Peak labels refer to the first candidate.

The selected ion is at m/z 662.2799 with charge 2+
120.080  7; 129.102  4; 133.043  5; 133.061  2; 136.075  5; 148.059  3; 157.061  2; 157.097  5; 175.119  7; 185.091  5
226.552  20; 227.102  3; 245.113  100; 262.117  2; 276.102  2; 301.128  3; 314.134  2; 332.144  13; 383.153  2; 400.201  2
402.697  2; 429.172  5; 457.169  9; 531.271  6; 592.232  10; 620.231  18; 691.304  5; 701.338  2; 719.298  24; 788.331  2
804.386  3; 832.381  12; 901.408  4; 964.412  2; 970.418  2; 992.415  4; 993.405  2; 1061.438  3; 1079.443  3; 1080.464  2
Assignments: 148.059 [y1 +E], 245.113 [y2 +P], 332.144 [y3 +S], 457.169 [b4], 620.231 [b5 +Y], 719.298 [b6 +V], 832.381 [b7 +I], 992.415 [b8 +C(+57.02)], 1079.443 [b9 +S], 227.102 [y2-H2O], 314.134 [y3-H2O], 1061.438 [b9-H2O], 429.172 [a4], 592.232 [a5], 691.304 [a6], 804.386 [a7], 964.412 [a8], 157.097 [internal SP-CO], 185.091 [internal SP], 301.128 [internal HY], 133.043 [C(cam) immonium], 136.075 [Y immonium]
Possible peptides:
#1 MGMHYVIC(+57.02)SPE | secure
Theoretical neutral mass: 1322.5458 Da | Mass error: -0.4 ppm | Intensity explained: 77% | Cleavages seen: 7 of 10 | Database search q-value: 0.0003 | Species: Fervidobacterium changbaicum | Measured neutral mass: 1322.545 Da | Termini: one end was not made by the enzyme

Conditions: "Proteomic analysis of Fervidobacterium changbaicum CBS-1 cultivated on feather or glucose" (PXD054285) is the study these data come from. Sample origin: Fervidobacterium changbaicum. Conditions of this sample: strain: CBS-1; genome: CP026721. The protein sample was treated with trypsin for digestion. Spectra from Orbitrap Exploris 480.